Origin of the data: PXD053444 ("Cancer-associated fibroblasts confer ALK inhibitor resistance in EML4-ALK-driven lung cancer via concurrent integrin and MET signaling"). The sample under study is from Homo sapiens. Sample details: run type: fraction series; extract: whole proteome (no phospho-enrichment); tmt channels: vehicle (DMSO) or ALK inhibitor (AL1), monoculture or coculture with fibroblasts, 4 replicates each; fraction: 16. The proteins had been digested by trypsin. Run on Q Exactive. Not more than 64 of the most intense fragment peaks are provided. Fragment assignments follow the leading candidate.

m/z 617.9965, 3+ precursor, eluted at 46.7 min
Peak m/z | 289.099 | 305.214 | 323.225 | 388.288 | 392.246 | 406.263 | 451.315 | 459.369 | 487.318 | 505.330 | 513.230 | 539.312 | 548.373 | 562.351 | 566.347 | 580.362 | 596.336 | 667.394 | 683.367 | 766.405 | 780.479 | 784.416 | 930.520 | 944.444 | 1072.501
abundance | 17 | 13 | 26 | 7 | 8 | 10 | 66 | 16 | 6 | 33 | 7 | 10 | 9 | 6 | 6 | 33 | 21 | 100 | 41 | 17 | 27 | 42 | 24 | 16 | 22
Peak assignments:
* 667.394 = y3
* 451.315 = y1
* 784.416 = b5
* 683.367 = b4
* 580.362 = y2
* 780.479 = y4
* 1072.501 = b7
* 596.336 = b3
* 289.099 = internal-C[+57.0215]Q
* 766.405 = b5-H2O
* 944.444 = b6
* 305.214 = intact tag
* 539.312 = b2
* 392.246 = b1
* 562.351 = y2-H2O
Best candidate: [+304.2071]-SFGSTC[+57.0215]QLSEK[+304.2071] [firm]
Formula: C67[13C]14H132N16[15N]4O26S; Precursor error: -0.9 ppm; Intensity explained: 75%; Cleavages seen: 10 of 10; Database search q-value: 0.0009; Protein match: DNA topoisomerase 2-alpha (TOP2A, P11388); Species: Homo sapiens; Observed mass: 1850.968 Da